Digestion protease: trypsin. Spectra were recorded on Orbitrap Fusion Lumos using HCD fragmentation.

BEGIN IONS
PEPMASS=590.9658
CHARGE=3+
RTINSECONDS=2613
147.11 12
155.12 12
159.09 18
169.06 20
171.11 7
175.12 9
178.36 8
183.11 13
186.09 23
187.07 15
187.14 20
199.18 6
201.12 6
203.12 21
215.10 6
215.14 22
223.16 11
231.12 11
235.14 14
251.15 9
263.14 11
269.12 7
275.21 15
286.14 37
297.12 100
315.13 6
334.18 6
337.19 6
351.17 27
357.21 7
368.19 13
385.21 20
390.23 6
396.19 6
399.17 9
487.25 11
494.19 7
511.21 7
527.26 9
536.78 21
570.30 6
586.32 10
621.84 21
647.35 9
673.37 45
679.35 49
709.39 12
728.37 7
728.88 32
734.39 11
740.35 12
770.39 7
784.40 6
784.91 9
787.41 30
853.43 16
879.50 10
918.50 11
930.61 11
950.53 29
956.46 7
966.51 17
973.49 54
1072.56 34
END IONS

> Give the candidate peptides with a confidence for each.
1. EGQVDAVVWNPWDKK 99%

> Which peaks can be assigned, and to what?
- b3-H2O+, 297.12
- y7+, 973.49
- y11++, 679.35
- y5+, 673.37
- internal VDA, 286.14
- y8+, 1072.56
- y12++, 728.88
- y6+, 787.41
- internal GQ, 186.09
- y10++, 621.84
- y8++, 536.78
- b2-H2O+, 169.06
- internal VDAV, 385.21
- imm(W), 159.09
- b2+, 187.07
- y2+, 275.21
- y1+, 147.11
- y7++, 487.25
- y9++, 586.32
- internal PWD, 399.17
- y13-NH3++ M+1, 784.91
- internal PWDK, 527.26
- internal AV, 171.11
- b5-H2O+, 511.21
- y7-NH3+, 956.46
- y13-NH3++, 784.40
- b4-H2O+, 396.19
- y5++, 337.19
- internal VD, 215.10
- b3+, 315.13
- y3+, 390.23

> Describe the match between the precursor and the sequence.
Theoretical m/z = 590.9652, thus error = +1.1 ppm.

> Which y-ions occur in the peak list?
y1, y2, y3, y5, y6, y7, y8, y9, y10, y11 and y12.